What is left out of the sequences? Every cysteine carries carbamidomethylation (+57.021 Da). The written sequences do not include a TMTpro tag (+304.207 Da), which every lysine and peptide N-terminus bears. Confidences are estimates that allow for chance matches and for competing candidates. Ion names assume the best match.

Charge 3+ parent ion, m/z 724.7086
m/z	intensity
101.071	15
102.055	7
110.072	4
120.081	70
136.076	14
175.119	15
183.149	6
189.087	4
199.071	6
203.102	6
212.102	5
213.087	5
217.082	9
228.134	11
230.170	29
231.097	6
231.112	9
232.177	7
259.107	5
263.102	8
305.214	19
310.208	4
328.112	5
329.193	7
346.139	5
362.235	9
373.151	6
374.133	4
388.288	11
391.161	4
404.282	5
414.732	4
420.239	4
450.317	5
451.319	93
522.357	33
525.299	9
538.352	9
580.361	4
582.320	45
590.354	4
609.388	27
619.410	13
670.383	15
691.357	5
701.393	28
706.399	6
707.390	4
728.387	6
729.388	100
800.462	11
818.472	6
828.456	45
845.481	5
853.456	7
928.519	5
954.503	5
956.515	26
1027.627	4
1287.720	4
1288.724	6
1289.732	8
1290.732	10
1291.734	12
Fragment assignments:
y1 +K	451.319
y2 +A	522.357
y3 +S	609.388
y5 +ED	853.456
y6 +T	954.503
b1 +G	362.235
b2 +Y	525.299
b3 +G	582.320
b4 +F	729.388
b5 +V	828.456
b6 +Q	956.515
y4-H2O	706.399
y4-NH3	707.390
a4	701.393
a5	800.462
a6	928.519
DT-CO internal	189.087
DT-H2O internal	199.071
TE-CO internal	203.102
TE-H2O internal	213.087
DT internal	217.082
VQ internal	228.134
TE internal	231.097
FD internal	263.102
QFD internal	391.161
immonium Q	101.071
immonium E	102.055
immonium F	120.081
immonium Y	136.076
cleaved tag	305.214
Possible sequences: {"GYGFVQFDTEDSAK": "99%"}
Modifications: only the fixed ones
Monoisotopic mass: 2171.1032 Da
Share of listed intensity explained: 72%
Backbone bonds with an ion: 11 of 13
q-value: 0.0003
Precursor neutral mass: 2171.104 Da
Stretches of unproven order: F7-D8, E10-D11

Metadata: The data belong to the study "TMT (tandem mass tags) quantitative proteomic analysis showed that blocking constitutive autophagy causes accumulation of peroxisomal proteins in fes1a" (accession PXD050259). The specimen is from Arabidopsis thaliana. Conditions of this sample: material: seedlings; medium: MS solid medium. Cleavage enzyme: trypsin. Mass spectrometer Q Exactive HF, fragmentation HCD.